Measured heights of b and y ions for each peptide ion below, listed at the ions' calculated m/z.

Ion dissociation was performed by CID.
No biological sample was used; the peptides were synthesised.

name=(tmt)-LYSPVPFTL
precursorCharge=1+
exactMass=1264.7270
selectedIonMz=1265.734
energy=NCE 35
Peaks
m/z: 477.271 intensity: 7.0 id: y4
m/z: 506.318 intensity: 14.0 id: b2
m/z: 593.350 intensity: 28.0 id: b3
m/z: 673.392 intensity: 6.0 id: y6
m/z: 690.402 intensity: 4.0 id: b4
m/z: 760.424 intensity: 3.0 id: y7
m/z: 789.471 intensity: 100.0 id: b5
m/z: 923.487 intensity: 3.0 id: y8
m/z: 1033.592 intensity: 22.0 id: b7
m/z: 1134.640 intensity: 29.0 id: b8
//

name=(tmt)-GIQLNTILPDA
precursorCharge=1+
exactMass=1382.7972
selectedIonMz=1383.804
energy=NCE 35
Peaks
m/z: 528.303 intensity: 2.0 id: y5
m/z: 641.418 intensity: 4.0 id: b4
m/z: 755.461 intensity: 7.0 id: b5
m/z: 856.477 intensity: 15.0 id: y8
m/z: 969.593 intensity: 49.0 id: b7
m/z: 1082.677 intensity: 100.0 id: b8
m/z: 1179.730 intensity: 2.0 id: b9
m/z: 1294.757 intensity: 21.0 id: b10
//

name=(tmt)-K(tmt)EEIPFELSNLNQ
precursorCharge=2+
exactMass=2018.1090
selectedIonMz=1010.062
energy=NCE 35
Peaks
m/z: 374.203 intensity: 3.0 id: y3
m/z: 488.246 intensity: 2.0 id: y4
m/z: 575.278 intensity: 2.0 id: y5
m/z: 587.428 intensity: 8.0 id: b1
m/z: 601.863 intensity: 8.0 id: b6(2+)
m/z: 666.384 intensity: 41.0 id: b7(2+)
m/z: 688.362 intensity: 7.0 id: y6
m/z: 716.471 intensity: 10.0 id: b2
m/z: 722.926 intensity: 33.0 id: b8(2+)
m/z: 766.442 intensity: 18.0 id: b9(2+)
m/z: 817.405 intensity: 4.0 id: y7
m/z: 823.464 intensity: 58.0 id: b10(2+)
m/z: 845.513 intensity: 39.0 id: b3
m/z: 880.006 intensity: 55.0 id: b11(2+)
m/z: 937.027 intensity: 48.0 id: b12(2+)
m/z: 958.597 intensity: 100.0 id: b4
m/z: 1055.650 intensity: 2.0 id: b5
m/z: 1061.526 intensity: 22.0 id: y9
m/z: 1174.610 intensity: 6.0 id: y10
m/z: 1202.719 intensity: 12.0 id: b6
m/z: 1303.653 intensity: 2.0 id: y11
m/z: 1331.761 intensity: 22.0 id: b7
m/z: 1444.845 intensity: 19.0 id: b8
m/z: 1531.877 intensity: 7.0 id: b9
m/z: 1645.920 intensity: 5.0 id: b10
m/z: 1759.004 intensity: 6.0 id: b11
//

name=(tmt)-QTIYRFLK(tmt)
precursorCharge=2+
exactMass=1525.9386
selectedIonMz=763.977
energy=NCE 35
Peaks
m/z: 358.229 intensity: 41.0 id: b1
m/z: 376.276 intensity: 90.0 id: y1
m/z: 446.266 intensity: 11.0 id: b5(2+)
m/z: 459.276 intensity: 28.0 id: b2
m/z: 478.300 intensity: 5.0 id: y5(2+)
m/z: 489.360 intensity: 28.0 id: y2
m/z: 519.800 intensity: 8.0 id: b6(2+)
m/z: 534.842 intensity: 6.0 id: y6(2+)
m/z: 572.361 intensity: 47.0 id: b3
m/z: 576.342 intensity: 45.0 id: b7(2+)
m/z: 585.366 intensity: 44.0 id: y7(2+)
m/z: 636.428 intensity: 55.0 id: y3
m/z: 735.424 intensity: 38.0 id: b4
m/z: 792.529 intensity: 21.0 id: y4
m/z: 891.525 intensity: 48.0 id: b5
m/z: 955.593 intensity: 50.0 id: y5
m/z: 1038.593 intensity: 22.0 id: b6
m/z: 1068.677 intensity: 35.0 id: y6
m/z: 1151.677 intensity: 67.0 id: b7
m/z: 1169.724 intensity: 100.0 id: y7
//

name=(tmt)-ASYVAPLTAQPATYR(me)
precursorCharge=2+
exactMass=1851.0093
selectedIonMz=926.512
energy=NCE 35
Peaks
m/z: 301.207 intensity: 11.0 id: b1
m/z: 352.198 intensity: 1.0 id: y2
m/z: 388.239 intensity: 20.0 id: b2
m/z: 453.246 intensity: 2.0 id: y3
m/z: 524.283 intensity: 11.0 id: y4
m/z: 551.303 intensity: 60.0 id: b3
m/z: 566.311 intensity: 2.0 id: y10(2+)
m/z: 621.336 intensity: 18.0 id: y5
m/z: 650.371 intensity: 90.0 id: b4
m/z: 651.364 intensity: 61.0 id: y12(2+)
m/z: 721.408 intensity: 100.0 id: b5
m/z: 732.896 intensity: 4.0 id: y13(2+)
m/z: 749.394 intensity: 6.0 id: y6
m/z: 818.461 intensity: 3.0 id: b6
m/z: 820.431 intensity: 10.0 id: y7
m/z: 921.479 intensity: 2.0 id: y8
m/z: 931.545 intensity: 3.0 id: b7
m/z: 1032.593 intensity: 6.0 id: b8
m/z: 1034.563 intensity: 7.0 id: y9
m/z: 1103.630 intensity: 6.0 id: b9
m/z: 1131.616 intensity: 85.0 id: y10
m/z: 1202.653 intensity: 45.0 id: y11
m/z: 1231.688 intensity: 17.0 id: b10
m/z: 1301.721 intensity: 12.0 id: y12
m/z: 1399.778 intensity: 1.0 id: b12
m/z: 1464.785 intensity: 3.0 id: y13
m/z: 1551.817 intensity: 3.0 id: y14
//

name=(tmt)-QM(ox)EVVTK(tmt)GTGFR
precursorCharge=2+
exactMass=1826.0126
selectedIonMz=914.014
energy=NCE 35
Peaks
m/z: 322.187 intensity: 8.7 id: y2
m/z: 358.229 intensity: 43.5 id: b1
m/z: 379.209 intensity: 21.7 id: y3
m/z: 447.772 intensity: 8.7 id: y6(2+)
m/z: 480.257 intensity: 8.7 id: y4
m/z: 505.264 intensity: 17.4 id: b2
m/z: 537.278 intensity: 69.6 id: y5
m/z: 597.364 intensity: 26.1 id: y9(2+)
m/z: 634.307 intensity: 69.6 id: b3
m/z: 645.878 intensity: 13.0 id: b7(2+)
m/z: 661.885 intensity: 4.3 id: y10(2+)
m/z: 674.389 intensity: 8.7 id: b8(2+)
m/z: 724.913 intensity: 17.4 id: b9(2+)
m/z: 733.375 intensity: 47.8 id: b4
m/z: 735.403 intensity: 17.4 id: y11(2+)
m/z: 753.424 intensity: 4.3 id: b10(2+)
m/z: 826.958 intensity: 73.9 id: b11(2+)
m/z: 832.444 intensity: 39.1 id: b5
m/z: 894.536 intensity: 47.8 id: y6
m/z: 933.491 intensity: 8.7 id: b6
m/z: 995.584 intensity: 87.0 id: y7
m/z: 1094.652 intensity: 73.9 id: y8
m/z: 1193.720 intensity: 100.0 id: y9
m/z: 1290.749 intensity: 34.8 id: b7
m/z: 1322.763 intensity: 47.8 id: y10
m/z: 1347.771 intensity: 8.7 id: b8
m/z: 1448.818 intensity: 4.3 id: b9
m/z: 1469.798 intensity: 52.2 id: y11
m/z: 1505.840 intensity: 8.7 id: b10
m/z: 1652.908 intensity: 26.1 id: b11
//